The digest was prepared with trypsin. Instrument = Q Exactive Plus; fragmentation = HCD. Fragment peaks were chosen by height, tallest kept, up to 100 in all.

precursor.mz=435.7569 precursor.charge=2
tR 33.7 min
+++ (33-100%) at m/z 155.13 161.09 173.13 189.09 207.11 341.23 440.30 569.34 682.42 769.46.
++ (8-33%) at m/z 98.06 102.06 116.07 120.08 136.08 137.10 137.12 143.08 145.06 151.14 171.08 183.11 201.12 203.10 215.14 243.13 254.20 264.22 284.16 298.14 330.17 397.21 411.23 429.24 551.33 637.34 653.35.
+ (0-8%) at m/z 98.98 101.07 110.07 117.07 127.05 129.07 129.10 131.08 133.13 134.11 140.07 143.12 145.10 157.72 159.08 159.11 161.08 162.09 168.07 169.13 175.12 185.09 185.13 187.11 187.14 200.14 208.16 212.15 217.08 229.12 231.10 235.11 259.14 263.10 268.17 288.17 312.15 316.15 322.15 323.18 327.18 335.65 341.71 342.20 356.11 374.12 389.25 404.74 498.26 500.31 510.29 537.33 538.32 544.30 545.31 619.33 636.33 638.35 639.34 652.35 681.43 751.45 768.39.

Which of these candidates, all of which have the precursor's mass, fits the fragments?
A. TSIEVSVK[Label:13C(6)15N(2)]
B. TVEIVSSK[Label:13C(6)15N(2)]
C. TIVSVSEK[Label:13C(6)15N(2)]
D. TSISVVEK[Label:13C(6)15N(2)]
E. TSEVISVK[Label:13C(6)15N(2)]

A: TSIEVSVK[Label:13C(6)15N(2)]. Count of matched b and y ions: 9 for A, 4 for B, 4 for C, 6 for D and 7 for E.

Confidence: 0.99
Labelled peaks:
102.06,imm E
137.12,y1-18
155.13,y1
159.11,int. VS-28
161.09,a2
162.09,a2 13C
171.08,b2-18
173.13,int. SI-28
183.11,int. SI-18
187.11,int. VS
189.09,b2
201.12,int. SI
215.14,int. IE-28
229.12,int. EV
243.13,int. IE
254.20,y2
284.16,b3-18
312.15,int. SIE-18
330.17,int. SIE
341.23,y3
341.71,y6(2+)
342.20,int. IEV
429.24,int. SIEV
440.30,y4
551.33,y5-18
569.34,y5
682.42,y6
751.45,y7-18
769.46,y7